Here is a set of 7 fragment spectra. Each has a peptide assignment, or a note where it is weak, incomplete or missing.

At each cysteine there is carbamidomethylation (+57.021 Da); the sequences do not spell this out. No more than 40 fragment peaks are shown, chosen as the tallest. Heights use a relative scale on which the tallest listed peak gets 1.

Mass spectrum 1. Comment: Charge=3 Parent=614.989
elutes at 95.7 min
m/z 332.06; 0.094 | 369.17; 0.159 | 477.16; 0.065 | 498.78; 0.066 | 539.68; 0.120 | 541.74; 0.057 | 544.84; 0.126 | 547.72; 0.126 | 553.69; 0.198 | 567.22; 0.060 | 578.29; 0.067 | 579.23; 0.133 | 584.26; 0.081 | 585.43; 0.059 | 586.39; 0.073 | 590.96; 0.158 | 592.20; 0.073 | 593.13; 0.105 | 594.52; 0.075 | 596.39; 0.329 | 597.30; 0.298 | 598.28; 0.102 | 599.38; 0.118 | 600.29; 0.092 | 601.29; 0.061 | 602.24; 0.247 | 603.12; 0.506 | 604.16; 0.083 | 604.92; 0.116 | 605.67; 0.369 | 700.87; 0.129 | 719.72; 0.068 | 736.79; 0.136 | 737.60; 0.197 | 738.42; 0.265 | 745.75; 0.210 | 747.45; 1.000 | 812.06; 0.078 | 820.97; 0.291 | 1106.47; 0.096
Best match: DSFPIFHVYPTSSLAR(+6) (80%)
Fragment annotation: 498.78 = y13(3+), 539.68 = y5, 544.84 = b9-18(2+), 602.24 = b10(2+), 719.72 = y7-18, 737.60 = y7, 747.45 = y13(2+), 812.06 = y14-18(2+), 820.97 = y14(2+), 1106.47 = b9

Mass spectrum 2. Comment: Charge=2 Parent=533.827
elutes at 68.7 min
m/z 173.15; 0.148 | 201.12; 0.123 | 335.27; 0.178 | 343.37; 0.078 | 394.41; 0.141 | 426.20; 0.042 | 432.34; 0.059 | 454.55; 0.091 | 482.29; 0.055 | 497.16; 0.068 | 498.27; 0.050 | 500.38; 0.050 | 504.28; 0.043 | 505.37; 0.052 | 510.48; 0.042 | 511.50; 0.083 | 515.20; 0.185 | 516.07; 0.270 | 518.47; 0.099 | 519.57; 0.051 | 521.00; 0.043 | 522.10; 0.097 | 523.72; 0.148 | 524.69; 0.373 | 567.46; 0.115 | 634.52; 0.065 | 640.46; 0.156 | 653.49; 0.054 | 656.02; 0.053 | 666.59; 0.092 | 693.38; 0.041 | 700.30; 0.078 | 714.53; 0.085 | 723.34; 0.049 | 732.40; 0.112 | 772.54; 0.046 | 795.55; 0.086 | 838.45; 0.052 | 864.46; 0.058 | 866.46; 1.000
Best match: TVAEVILSTK(+6) (99%)
Formula: C41[13C]6H85N11O16
Residues the ladder does not order: T1-V2, A3-E4, L7-K10
Fragment annotation: 173.15 = a2, 201.12 = b2, 454.55 = y4, 482.29 = b5-18, 500.38 = b5, 524.69 = precursor-18(2+), 567.46 = y5, 666.59 = y6, 795.55 = y7 or b8-18, 866.46 = y8

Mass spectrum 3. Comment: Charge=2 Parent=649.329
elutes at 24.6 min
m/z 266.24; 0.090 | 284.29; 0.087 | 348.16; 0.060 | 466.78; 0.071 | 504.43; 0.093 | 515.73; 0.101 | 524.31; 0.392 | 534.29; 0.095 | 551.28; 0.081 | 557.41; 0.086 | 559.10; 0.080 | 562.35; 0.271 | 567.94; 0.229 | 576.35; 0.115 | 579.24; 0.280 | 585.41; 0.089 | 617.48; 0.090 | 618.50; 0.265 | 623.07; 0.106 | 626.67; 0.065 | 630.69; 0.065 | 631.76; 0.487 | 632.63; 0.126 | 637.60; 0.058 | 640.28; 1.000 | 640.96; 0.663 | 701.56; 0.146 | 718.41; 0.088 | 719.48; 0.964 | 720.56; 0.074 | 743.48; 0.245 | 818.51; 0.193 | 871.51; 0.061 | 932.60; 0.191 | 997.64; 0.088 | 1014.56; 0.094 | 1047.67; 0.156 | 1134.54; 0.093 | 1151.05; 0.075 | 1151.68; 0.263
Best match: YSDNVTNTLHK(+6) (99%)
Formula: C49[13C]6H86N16O20
Residues the ladder does not order: T8-K11
Fragment annotation: 348.16 = b3-18, 466.78 = y8(2+), 504.43 = y4, 524.31 = y9(2+), 551.28 = a5, 562.35 = b5-17, 567.94 = y10(2+), 579.24 = b5, 618.50 = y5, 640.28 = precursor-18(2+), 701.56 = y6-18, 719.48 = y6, 720.56 = y6 iso1, 818.51 = y7, 932.60 = y8, 1047.67 = y9, 1134.54 = y10

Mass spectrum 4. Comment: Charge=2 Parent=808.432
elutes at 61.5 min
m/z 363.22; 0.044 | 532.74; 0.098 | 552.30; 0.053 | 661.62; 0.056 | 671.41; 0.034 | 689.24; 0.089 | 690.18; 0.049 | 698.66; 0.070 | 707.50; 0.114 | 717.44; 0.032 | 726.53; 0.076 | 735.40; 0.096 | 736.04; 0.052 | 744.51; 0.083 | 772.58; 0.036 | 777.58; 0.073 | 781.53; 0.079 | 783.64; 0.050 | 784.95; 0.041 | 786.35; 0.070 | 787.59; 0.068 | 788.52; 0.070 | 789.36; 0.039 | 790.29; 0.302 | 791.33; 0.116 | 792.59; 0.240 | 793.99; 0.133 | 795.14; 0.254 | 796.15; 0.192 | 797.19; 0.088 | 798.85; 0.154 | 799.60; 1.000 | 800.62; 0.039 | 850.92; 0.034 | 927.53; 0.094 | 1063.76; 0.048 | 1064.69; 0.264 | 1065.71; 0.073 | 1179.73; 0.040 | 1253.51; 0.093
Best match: AMSFDHK(+6)PTLLSEK(+6) (65%)
Fragment annotation: 532.74 = y9(2+), 552.30 = b5, 671.41 = b6-18, 689.24 = b6, 690.18 = b6 iso1, 707.50 = y12(2+), 799.60 = precursor-18(2+), 927.53 = y8, 1064.69 = y9, 1065.71 = y9 iso1, 1179.73 = y10

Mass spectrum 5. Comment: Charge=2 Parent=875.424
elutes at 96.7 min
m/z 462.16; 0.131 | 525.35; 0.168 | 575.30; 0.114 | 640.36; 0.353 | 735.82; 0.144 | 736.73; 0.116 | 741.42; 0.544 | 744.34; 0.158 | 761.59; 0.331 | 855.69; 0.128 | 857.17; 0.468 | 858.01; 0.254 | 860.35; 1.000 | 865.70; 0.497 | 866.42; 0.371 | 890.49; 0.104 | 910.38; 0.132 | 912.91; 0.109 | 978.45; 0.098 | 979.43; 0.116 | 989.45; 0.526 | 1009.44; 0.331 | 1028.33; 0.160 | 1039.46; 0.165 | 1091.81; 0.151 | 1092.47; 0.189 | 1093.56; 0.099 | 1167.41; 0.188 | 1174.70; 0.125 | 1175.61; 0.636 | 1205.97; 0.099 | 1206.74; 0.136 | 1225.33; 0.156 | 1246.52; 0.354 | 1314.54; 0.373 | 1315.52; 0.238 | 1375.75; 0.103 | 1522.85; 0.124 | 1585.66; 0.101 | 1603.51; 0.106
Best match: INFEAWELTDNTYK(+6) (90%)
Formula: C74[13C]6H114N18O26
Residues the ladder does not order: I1-N2, L8-K14
Fragment annotation: 575.30 = b5, 744.34 = b6-17, 761.59 = b6 or y12(2+), 860.35 = y7, 866.42 = precursor-18(2+), 890.49 = b7, 989.45 = y8, 1175.61 = y9, 1246.52 = y10, 1375.75 = y11, 1522.85 = y12

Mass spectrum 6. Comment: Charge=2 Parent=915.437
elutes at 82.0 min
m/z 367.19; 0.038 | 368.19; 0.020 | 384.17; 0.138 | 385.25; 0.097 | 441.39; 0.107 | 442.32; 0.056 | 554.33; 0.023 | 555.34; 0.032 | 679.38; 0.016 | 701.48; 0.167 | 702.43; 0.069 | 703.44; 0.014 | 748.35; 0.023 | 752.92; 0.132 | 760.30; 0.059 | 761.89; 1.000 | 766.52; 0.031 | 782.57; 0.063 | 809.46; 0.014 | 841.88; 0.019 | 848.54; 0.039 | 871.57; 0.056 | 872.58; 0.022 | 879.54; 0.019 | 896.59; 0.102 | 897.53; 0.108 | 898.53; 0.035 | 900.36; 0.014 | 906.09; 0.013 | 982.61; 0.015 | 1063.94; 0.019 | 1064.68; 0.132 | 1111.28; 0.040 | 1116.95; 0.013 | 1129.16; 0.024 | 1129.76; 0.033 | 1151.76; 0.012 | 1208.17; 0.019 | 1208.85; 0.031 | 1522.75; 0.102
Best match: FCPGCGSPLFPVEAGTK(+6) (85%)
Formula: C75[13C]6H122N20O24S2
Residues the ladder does not order: F1-C2, P3-C5, P8-K17
Fragment annotation: 679.38 = b6, 748.35 = b7-18, 752.92 = y15-18(2+), 761.89 = y15(2+), 766.52 = b7, 1064.68 = y10, 1208.85 = y12, 1522.75 = y15

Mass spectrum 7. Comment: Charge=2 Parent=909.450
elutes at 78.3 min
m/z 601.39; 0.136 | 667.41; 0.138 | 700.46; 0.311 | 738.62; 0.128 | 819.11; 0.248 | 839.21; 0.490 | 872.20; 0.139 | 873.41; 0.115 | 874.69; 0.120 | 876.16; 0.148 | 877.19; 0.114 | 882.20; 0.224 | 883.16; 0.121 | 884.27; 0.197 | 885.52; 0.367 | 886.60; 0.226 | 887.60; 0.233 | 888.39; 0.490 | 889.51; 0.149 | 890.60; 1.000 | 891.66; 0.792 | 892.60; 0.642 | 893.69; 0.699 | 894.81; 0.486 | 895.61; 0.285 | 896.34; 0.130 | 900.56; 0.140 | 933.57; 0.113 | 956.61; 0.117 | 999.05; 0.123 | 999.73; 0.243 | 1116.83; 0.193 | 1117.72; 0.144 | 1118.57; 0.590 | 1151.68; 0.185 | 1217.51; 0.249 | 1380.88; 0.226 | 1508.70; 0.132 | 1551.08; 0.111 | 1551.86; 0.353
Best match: HEGNYVLNFATQQYK(+6) (80%)
Fragment annotation: 601.39 = b5, 700.46 = b6, 900.56 = precursor-18(2+), 1118.57 = y9, 1380.88 = y11, 1551.86 = y13

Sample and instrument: In terms of species, the sample is from Saccharomyces cerevisiae. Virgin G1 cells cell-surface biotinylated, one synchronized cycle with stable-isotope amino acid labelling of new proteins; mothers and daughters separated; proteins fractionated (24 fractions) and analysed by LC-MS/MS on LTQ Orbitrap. Enzyme: trypsin. Instrument for these spectra: LTQ Orbitrap. Fragments were measured at unit resolution, so match them within 0.5 m/z.